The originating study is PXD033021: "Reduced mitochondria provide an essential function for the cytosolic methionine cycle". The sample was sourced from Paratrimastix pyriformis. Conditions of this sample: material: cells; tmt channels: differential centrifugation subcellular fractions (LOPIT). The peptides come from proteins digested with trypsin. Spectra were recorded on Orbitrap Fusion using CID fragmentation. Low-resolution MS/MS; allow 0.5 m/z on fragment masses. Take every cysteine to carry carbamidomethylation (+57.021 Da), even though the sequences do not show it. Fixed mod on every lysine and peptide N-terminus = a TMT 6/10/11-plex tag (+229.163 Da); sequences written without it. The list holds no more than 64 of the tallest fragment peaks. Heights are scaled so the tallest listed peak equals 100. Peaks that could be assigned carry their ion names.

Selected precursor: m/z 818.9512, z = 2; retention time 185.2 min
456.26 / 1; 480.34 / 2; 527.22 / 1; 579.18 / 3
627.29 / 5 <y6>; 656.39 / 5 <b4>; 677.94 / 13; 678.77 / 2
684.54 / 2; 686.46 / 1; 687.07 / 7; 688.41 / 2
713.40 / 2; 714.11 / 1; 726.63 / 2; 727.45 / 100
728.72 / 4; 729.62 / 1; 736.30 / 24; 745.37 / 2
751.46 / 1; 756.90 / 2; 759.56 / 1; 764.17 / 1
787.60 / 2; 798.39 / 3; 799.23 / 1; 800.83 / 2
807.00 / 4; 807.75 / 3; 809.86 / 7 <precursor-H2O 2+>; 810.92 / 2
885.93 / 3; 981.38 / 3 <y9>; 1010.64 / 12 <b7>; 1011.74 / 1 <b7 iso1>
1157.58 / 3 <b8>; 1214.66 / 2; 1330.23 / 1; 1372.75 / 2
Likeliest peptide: ILAEPAWFGGTVF, probability 98%
Elemental formula: C78[13C]4H118N15[15N]O19 | Theoretical neutral mass: 1635.8864 Da | Precursor mass error: +0.9 ppm | Matched intensity: 15% | Bond coverage: 3 of 12 | From protein: DUF913 domain-containing protein (PAPYR_10854, A0ABQ8U504) | Position in protein: 594-606 | Observed mass: 1635.888 Da | Termini: one end was not made by the enzyme